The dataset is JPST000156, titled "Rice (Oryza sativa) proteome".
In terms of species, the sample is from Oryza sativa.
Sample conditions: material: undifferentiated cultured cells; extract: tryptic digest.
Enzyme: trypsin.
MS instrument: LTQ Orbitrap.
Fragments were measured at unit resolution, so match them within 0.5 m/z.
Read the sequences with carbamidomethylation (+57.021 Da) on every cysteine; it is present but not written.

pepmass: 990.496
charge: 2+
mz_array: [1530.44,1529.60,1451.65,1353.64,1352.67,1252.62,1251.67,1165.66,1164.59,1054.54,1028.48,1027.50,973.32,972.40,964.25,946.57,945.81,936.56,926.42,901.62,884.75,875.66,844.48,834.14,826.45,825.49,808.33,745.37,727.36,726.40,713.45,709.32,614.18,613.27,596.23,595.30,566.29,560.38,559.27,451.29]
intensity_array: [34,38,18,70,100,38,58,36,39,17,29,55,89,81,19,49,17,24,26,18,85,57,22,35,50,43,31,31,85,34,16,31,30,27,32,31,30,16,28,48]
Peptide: IVTTNVTSHTCTVDIYR
Probability: 99%
Mods: only the fixed ones
Chemical formula: C84H138N24O29S
Monoisotopic mass: 1978.9782 Da
Cleavages seen: 10 of 16
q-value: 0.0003
Source protein: Acetyl-CoA carboxylase 2 (ACC2, B9FK36)
Organism: Oryza sativa
Order taken from the database: I1-V2, T4-N5, C11-V13, I15-R17
Labelled peaks: y3 = 451.29, y4 = 566.29, y7 = 926.42, y8 = 1027.50, y9 = 1164.59, y10 = 1251.67, y11 = 1352.67, y12 = 1451.65, y12^2 = 726.40, y14^2 = 834.14, y15^2 = 884.75, b10 = 1054.54, b9-NH3 = 936.56, y8 M+1 = 1028.48, y9 M+1 = 1165.66, y10 M+1 = 1252.62, y11 M+1 = 1353.64